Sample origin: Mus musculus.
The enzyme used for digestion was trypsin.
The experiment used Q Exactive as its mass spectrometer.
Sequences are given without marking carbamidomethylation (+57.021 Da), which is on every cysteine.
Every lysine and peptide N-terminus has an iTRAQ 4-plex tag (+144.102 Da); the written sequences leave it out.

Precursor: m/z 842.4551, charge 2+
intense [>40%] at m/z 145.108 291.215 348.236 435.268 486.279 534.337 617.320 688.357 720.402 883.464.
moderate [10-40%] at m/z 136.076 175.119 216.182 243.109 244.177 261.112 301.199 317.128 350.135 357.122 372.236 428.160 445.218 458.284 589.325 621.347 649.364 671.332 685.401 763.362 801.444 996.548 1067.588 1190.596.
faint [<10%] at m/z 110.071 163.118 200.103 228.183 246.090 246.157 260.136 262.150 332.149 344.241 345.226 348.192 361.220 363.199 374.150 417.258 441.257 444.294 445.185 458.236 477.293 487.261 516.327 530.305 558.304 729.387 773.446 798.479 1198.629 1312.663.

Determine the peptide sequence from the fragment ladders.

The neutral mass of the precursor (m/z 842.4551, 2+) is 1682.896 Da.

y ladder (C-terminus first), start = water + proton (19.018):
y1 291.215: +272.197 = K(+144.10)
y2 348.236: +57.021 = G
y3 435.268: +87.032 = S
y4 534.337: +99.069 = V
y5 649.364: +115.027 = D
y6 720.402: +71.038 = A
y7 883.464: +163.062 = Y
y8 996.548: +113.084 = L/I
y9 1067.588: +71.040 = A
y10 1198.629: +131.041 = M
y11 1312.663: +114.034 = N
From the last y ion up to MH+: 371.24 = a gap consistent with A + R, or L/I + N, or Q + V, after taking off the terminal +144.10

b series, N-terminal residue first, counted from a proton (1.007):
b1 244.177: +243.170 = V with the terminal +144.10
b2 372.236: +128.059 = Q
b3 486.279: +114.043 = N
b4 617.320: +131.041 = M
b5 688.357: +71.037 = A
b6 801.444: +113.087 = L/I

This spectrum was matched to VQNMALYADVSGK, which has a computed mass of 1682.891 Da. The ladders do not distinguish L from I.

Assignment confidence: near certain, 99%
Peak annotations: 136.076 is imm. Y; 145.108 is intact tag; 216.182 is a1; 243.109 is internal-QN; 244.177 is b1; 246.090 is internal-NM; 291.215 is y1; 317.128 is internal-NMA; 344.241 is a2; 348.192 is internal-ALY; 348.236 is y2; 350.135 is internal-YAD; 372.236 is b2; 374.150 is internal-QNM; 417.258 is y3-H2O; 435.268 is y3; 445.185 is internal-QNMA; 458.284 is a3; 486.279 is b3; 516.327 is y4-H2O; 534.337 is y4; 589.325 is a4; 617.320 is b4; 649.364 is y5; 671.332 is b5-NH3; 688.357 is b5; 720.402 is y6; 773.446 is a6; 801.444 is b6; 883.464 is y7; 996.548 is y8; 1067.588 is y9; 1198.629 is y10; 1312.663 is y11